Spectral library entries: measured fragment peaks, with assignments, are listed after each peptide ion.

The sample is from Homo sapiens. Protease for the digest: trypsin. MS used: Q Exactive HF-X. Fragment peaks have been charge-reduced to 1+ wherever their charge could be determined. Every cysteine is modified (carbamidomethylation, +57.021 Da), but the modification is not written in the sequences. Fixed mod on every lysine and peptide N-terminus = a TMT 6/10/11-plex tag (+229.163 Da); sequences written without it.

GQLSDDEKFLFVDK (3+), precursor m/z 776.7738
2328.3049;72 [prec],
2311.2866;8,
2173.1843;71,
2155.1653;9,
2099.1416;7,
2017.0593;7,
1953.0356;13 [b13],
1878.1682;5,
1838.0094;5 [b12],
1738.9395;10 [b11],
1710.9460;5 [a11],
1598.9249;10 [y9],
1591.8739;12 [b10],
1563.8839;6 [a10],
1483.8903;12 [y8],
1478.7889;13 [b9],
1450.7946;12 [a9],
1354.8503;8 [y7],
1347.7227;6,
1331.7192;10 [b8],
1010.4809;14,
1002.4570;6,
997.5938;5 [y6],
982.4867;4,
974.4623;4 [b7],
901.4944;4,
871.4184;4,
850.5243;6 [y5],
847.4185;19,
845.4202;18 [b6],
760.4033;5,
759.4201;7,
737.4386;14 [y4],
734.3344;18,
733.4037;10,
730.3923;12 [b5],
664.3862;10,
636.3921;4,
619.3614;5,
610.3765;5,
590.3711;8 [y3],
528.3342;7 [b3],
505.3187;7,
501.3220;4,
491.3020;10 [y2],
463.3070;5,
415.2499;11 [b2],
376.2754;77 [y1],
330.2700;4,
313.2430;4,
287.1914;6 [b1],
249.1234;8,
248.1802;4,
230.1700;100 [tag ion],
188.1597;5,
175.1563;4,
175.1190;4,
173.1495;6,
159.0916;25,
157.1326;5,
136.0756;22,
120.0807;11 [imm. F],
110.0712;18,
101.0708;5 [imm. Q]
Confidence in the match: 99%

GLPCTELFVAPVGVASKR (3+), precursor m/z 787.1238
2359.3625;70 [prec],
2202.2339;24,
1960.0906;16 [y16],
1801.9528;3,
1472.9141;7 [y12],
1359.8309;15 [y11],
1317.7050;5 [b10],
1246.6707;6 [b9],
1212.7633;22 [y10],
1147.6025;23 [b8],
1119.6077;3 [a8],
1113.6948;56 [y9],
1096.6716;7 [y9-NH3],
1065.5717;4,
1042.6580;100 [y8],
1025.6312;11 [y8-NH3],
1013.5842;7,
1000.5345;42 [b7],
982.6272;3,
972.5399;4 [a7],
945.6066;6 [y7],
942.5474;6,
887.4499;67 [b6],
869.4391;27 [b6-H2O],
863.5040;3,
859.4556;5 [a6],
846.5369;10 [y6],
829.5107;5 [y6-NH3],
778.4296;7,
758.4082;12 [b5],
740.3970;9 [b5-H2O],
691.4174;4,
690.4474;3 [y4],
673.4205;3 [y4-NH3],
667.3980;9,
657.3596;14 [b4],
649.3879;16,
601.2652;4 [int(PCTEL)],
592.3502;5,
566.3507;3,
488.1809;8 [int(PCTE)],
463.3077;5,
400.2756;36 [b2],
376.2756;9,
372.2807;20 [a2],
359.1382;4 [int(PCT)],
353.1454;3,
287.1911;16 [b1],
270.1084;3,
261.1599;4 [int(LF)],
258.0907;7 [int(PC)],
254.1500;3 [int(PVG)],
248.1806;3,
231.0977;5 [int(TE)],
230.1701;31 [tag ion],
219.1492;3,
213.0871;3 [int(TE-H2O)],
197.1284;4 [int(PV)],
175.1190;10 [y1],
169.1335;4 [int(PV-CO)],
136.0757;5,
120.0808;30 [imm. F],
110.0712;7,
102.0549;6 [imm. E]
Confidence in the match: 99%

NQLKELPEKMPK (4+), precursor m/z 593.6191
2371.4553;100 [prec],
2354.4390;3,
2245.3345;1,
2215.3347;70,
2198.3152;7,
2142.2947;6,
2060.2153;18,
2055.2090;3,
2043.1978;2,
2028.2483;1 [y11],
2014.1976;2,
1986.1711;2,
1899.1329;2 [b10],
1871.1381;2 [a10],
1787.1042;1 [y9],
1768.0944;2 [b9],
1743.0103;3,
1631.9871;1,
1450.8870;6,
1410.8359;3 [b8],
1300.8064;3 [y7],
1188.7258;4,
1187.7250;2 [y6],
1184.7407;8 [b6],
1156.7466;2 [a6],
1084.7151;1,
1071.6570;10 [b5],
1043.6617;2 [a5],
1032.6069;5,
961.6265;3 [y4],
942.6135;3 [b4],
916.5394;1,
806.9897;1,
683.3106;1,
604.3687;2 [y3],
585.3570;1 [b3],
486.8208;1,
486.3187;1,
473.3288;10 [y2],
472.2720;2 [b2],
376.2758;3 [y1],
344.2133;2 [b1],
329.1935;8,
318.2130;1,
230.1703;13 [tag ion],
175.1190;3,
173.1497;1,
157.1329;1,
156.1231;1,
110.0713;2
Confidence in the match: 99%

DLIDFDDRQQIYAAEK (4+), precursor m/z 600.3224
1822.9202;5 [b13],
1798.9950;15,
1751.8795;17 [b12],
1723.8867;10 [a12],
1640.8665;4,
1588.8167;29 [b11],
1587.8802;4,
1560.8225;36 [a11],
1488.8119;32,
1475.7336;100 [b10],
1460.8167;12,
1447.7391;41 [a10],
1393.8021;4,
1375.7264;36,
1364.7015;14,
1360.7546;5,
1347.6742;17 [b9],
1319.6787;7 [a9],
1318.7073;8,
1261.6854;11,
1233.6897;6,
1219.6167;13 [b8],
1181.6483;8,
1148.6011;8,
1082.5793;4,
1063.5153;5 [b7],
948.4880;13 [b6],
810.4572;10 [y5],
686.3932;25 [b4],
663.3286;5,
647.8698;4,
647.3940;27 [y4],
613.3421;3,
582.3648;44,
576.3563;40 [y3],
571.3660;14 [b3],
557.3471;5,
528.2524;5 [int(DRQQ)],
505.3188;37 [y2],
500.2571;4,
489.3606;4,
487.3080;6 [y2-H2O],
458.2813;21 [b2],
444.2659;6,
430.2859;5 [a2],
376.2755;43 [y1],
371.1673;3,
345.1965;10 [b1],
244.1577;5 [y2-H2O++],
235.1077;6 [int(YA)],
230.1700;22 [tag ion],
228.1343;5,
213.5770;5,
207.1128;5 [int(YA-CO)],
200.1393;4,
195.0876;6,
173.0920;4,
143.0815;3 [int(AA)],
136.0757;59 [imm. Y],
120.0807;14 [imm. F],
119.0491;3,
110.0712;23,
102.0548;4 [imm. E],
101.0709;4 [imm. Q]
Confidence in the match: 99%